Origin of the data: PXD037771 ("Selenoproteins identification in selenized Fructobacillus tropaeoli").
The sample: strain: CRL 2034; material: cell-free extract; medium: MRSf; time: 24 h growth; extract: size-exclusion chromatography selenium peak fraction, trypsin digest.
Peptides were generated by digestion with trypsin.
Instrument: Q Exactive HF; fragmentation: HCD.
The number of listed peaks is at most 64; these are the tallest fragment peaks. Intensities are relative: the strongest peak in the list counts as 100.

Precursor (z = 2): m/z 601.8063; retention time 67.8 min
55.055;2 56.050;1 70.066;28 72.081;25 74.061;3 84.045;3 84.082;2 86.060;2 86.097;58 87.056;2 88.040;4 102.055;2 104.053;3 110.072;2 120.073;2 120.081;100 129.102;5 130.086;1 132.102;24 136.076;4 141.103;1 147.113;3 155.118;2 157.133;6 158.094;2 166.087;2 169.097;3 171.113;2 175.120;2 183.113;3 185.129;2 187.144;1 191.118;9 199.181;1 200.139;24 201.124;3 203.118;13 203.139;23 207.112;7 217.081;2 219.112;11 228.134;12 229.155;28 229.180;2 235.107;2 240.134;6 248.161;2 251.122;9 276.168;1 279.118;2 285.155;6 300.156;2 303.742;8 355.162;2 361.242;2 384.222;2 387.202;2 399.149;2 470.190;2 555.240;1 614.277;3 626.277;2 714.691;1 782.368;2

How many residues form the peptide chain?
Length: 12 residues.

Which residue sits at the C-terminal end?
It is leucine or isoleucine (L/I).

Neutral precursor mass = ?
1201.598 Da; that is (m/z − 1.00728) times 2.

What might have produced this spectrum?
NLGVDDPAAFAL
Estimated confidence: high, 99%

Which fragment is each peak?
70.066 is immonium P, 72.081 is immonium V, 86.097 is immonium L/I, 87.056 is a1+, 88.040 is immonium D, 120.081 is immonium F, 132.102 is y1+, 141.103 is int(PA-CO), 169.097 is int(PA), 171.113 is int(LG), 185.129 is y2-H2O+, 191.118 is int(AF-CO), 200.139 is a2+, 203.139 is y2+, 219.112 is int(AF), 228.134 is b2+, 240.134 is int(PAA), 285.155 is b3+, 355.162 is int(DPAA), 384.222 is b4+, 387.202 is int(PAAF), 399.149 is int(DDPA), 614.277 is b6+, 782.368 is b8+

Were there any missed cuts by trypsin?
No.

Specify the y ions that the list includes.
y1 and y2.

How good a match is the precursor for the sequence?
Since the calculated m/z is 601.8062, the error works out to +0.1 ppm.